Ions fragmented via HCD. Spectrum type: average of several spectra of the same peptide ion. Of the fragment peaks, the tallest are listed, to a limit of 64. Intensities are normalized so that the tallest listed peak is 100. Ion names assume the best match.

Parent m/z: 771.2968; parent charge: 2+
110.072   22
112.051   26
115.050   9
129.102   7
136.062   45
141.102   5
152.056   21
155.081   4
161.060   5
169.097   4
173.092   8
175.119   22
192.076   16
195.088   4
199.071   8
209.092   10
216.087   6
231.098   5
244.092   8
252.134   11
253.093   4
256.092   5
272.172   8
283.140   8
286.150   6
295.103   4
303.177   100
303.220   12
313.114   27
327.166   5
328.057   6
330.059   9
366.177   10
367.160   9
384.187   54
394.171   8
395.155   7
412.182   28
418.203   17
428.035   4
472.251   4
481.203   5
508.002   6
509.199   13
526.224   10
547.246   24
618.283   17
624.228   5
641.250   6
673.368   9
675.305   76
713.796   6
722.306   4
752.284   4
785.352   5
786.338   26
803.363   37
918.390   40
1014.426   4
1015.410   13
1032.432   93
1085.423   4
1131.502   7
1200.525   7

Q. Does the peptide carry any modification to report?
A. Yes, the following: phosphorylation on S4.

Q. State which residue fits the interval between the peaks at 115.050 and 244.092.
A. Difference 129.042, in line with glutamate (E) (residue mass 129.043).

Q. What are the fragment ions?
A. 115.05 [b2] | 175.12 [y1] | 244.09 [b3] | 286.15 [y2-NH3] | 303.18 [y2] | 313.11 [b4-H3PO4] | 412.18 [b5-H3PO4] | 418.20 [y3] | 526.22 [b6-H3PO4] | 547.25 [y4] | 618.28 [y5] | 641.25 [b7-H3PO4] | 675.31 [y6] | 722.31 [parent-H3PO4²⁺] | 785.35 [y7-H2O] | 786.34 [y7-NH3] | 803.36 [y7] | 918.39 [y8] | 1014.43 [y9-H2O] | 1015.41 [y9-NH3] | 1032.43 [y9] | 1131.50 [y10] | 1200.53 [y11-H3PO4]

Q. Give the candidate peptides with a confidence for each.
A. GGES[Phospho]VNDQGAEDQR (near certain)

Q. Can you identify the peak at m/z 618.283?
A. m/z 618.283 is due to y5, that is, the last 5 residues (AEDQR), charge 1+.

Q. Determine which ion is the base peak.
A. The peak at m/z 303.177 belongs to y2, i.e. the last 2 residues (QR), charge 1+.